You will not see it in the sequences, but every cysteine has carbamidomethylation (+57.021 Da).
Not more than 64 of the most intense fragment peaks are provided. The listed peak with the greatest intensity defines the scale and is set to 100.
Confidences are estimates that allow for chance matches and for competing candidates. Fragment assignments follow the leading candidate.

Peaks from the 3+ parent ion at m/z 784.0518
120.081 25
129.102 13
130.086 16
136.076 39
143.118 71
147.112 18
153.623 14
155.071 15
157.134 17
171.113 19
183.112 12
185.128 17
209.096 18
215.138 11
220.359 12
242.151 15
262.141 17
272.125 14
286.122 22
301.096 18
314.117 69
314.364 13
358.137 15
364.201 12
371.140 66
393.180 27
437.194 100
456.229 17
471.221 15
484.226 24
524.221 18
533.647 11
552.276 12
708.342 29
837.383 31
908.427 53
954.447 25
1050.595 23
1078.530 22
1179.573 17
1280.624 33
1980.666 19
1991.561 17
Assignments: y(1) +K = 147.112 | y(2) +D = 262.141 | y(3) +M = 393.180 | y(4) +M = 524.221 | y(6) +AL = 708.342 | y(7) +E = 837.383 | y(8) +A = 908.427 | y(10) +GI = 1078.530 | y(11) +T = 1179.573 | y(12) +T = 1280.624 | y(1)-H2O = 129.102 | y(1)-NH3 = 130.086 | b(9)-NH3 = 954.447 | GIA internal = 242.151 | AEA internal = 272.125 | QDN internal = 358.137 | IQDN internal = 471.221
Likeliest peptide: CAVGIQDNLVTTGIAEALMMDK (90%)
Chemical formula: C98H168N26O34S3
Precursor mass error: -1.8 ppm
Share of listed intensity explained: 35%
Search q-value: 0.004
Neutral mass: 2349.134 Da

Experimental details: Conditions of this sample: organism: Clostridium kluyveri-dominated enrichment culture; material: cell pellet; medium: mineral medium. The peptides result from digestion with trypsin. Spectra were acquired by HCD fragmentation; the instrument was Q Exactive.